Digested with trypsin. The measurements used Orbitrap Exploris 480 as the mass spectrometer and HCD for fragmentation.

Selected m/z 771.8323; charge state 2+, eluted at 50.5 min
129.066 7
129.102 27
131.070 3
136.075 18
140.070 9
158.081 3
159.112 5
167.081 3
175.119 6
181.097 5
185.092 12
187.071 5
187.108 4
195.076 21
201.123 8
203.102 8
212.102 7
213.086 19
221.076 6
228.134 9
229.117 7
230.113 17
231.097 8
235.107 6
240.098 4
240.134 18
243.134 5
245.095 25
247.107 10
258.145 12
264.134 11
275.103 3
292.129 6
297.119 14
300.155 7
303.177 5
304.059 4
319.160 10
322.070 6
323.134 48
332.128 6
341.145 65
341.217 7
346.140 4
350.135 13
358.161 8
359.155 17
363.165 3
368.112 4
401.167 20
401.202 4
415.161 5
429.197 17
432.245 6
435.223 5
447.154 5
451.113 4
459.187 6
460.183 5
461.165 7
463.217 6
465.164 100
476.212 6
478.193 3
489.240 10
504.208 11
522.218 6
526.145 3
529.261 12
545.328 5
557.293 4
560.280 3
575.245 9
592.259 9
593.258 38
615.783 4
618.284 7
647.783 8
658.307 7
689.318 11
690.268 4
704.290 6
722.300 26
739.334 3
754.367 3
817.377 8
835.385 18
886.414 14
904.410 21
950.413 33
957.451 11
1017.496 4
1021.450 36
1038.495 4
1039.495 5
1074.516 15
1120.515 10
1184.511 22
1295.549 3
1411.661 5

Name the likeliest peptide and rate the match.
ETQYADIEKPM[+15.9949]SD, 99%

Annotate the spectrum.
  136.08 immonium Y
  187.07 AD internal
  201.12 DI-CO internal
  203.10 a2
  212.10 TQ-H2O internal
  213.09 b2-H2O
  221.08 y2
  229.12 DI internal
  230.11 TQ internal
  231.10 b2
  235.11 YA internal
  240.13 EK-H2O internal
  243.13 IE internal
  245.10 PM[+15.9949] internal
  258.15 EK internal
  264.13 QY-CO internal
  292.13 QY internal
  300.16 ADI internal
  332.13 PM[+15.9949]S internal
  341.15 b3-H2O
  350.14 YAD internal
  358.16 DIE internal
  359.16 b3
  363.17 QYA internal
  368.11 y3
  401.17 y4-CH4SO
  429.20 ADIE internal
  447.15 y4-H2O
  463.22 YADI internal
  465.16 y4
  478.19 QYAD internal
  504.21 b4-H2O
  522.22 b4
  529.26 y5-CH4SO
  575.25 b5-H2O
  593.26 b5
  647.78 y11-H2O²⁺
  658.31 y6-CH4SO
  690.27 b6-H2O
  704.29 y6-H2O
  722.30 y6
  817.38 y7-H2O
  835.39 y7
  886.41 y8-CH4SO
  950.41 b8
  957.45 y9-CH4SO
  1021.45 y9
  1120.52 y10-CH4SO
  1184.51 y10
  1295.55 y11-NH3